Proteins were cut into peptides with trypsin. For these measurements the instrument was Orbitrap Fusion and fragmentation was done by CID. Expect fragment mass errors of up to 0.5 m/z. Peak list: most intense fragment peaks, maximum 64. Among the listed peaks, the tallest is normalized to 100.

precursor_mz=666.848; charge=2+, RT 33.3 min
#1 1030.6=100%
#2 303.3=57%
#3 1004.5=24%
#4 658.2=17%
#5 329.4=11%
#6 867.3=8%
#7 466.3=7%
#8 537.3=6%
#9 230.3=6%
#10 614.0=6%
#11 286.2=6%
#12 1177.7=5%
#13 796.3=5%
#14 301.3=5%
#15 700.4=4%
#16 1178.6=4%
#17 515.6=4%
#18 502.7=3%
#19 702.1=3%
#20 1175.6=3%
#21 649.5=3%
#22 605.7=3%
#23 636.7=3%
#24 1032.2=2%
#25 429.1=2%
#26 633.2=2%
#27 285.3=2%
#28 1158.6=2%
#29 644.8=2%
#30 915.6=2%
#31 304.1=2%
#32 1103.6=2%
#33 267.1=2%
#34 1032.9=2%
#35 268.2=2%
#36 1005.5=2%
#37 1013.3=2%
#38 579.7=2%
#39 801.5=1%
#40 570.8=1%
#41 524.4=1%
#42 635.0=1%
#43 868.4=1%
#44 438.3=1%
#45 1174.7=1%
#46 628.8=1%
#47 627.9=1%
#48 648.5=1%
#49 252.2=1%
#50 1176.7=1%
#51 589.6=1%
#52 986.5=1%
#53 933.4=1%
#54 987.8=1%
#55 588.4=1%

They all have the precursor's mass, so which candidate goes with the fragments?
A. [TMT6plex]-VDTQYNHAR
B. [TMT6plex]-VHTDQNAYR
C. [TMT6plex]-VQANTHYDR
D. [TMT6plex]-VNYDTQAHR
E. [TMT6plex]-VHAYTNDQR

The answer is [TMT6plex]-VHAYTNDQR, option E. Per candidate, the matched b and y ions number 5 for A, 7 for B, 6 for C, 5 for D and 17 for E.

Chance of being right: 99%
Fragment ions: y2 303.3 | y5 633.2 | y6 796.3 | y7 867.3 | y8 1004.5 | y8++ 502.7 | b1 329.4 | b2 466.3 | b3 537.3 | b4 700.4 | b6 915.6 | b7 1030.6 | b8 1158.6 | y2-H2O 285.3 | y2-NH3 286.2 | a1 301.3 | parent-H2O++ 658.2 | y7 13C 868.4 | y8 13C 1005.5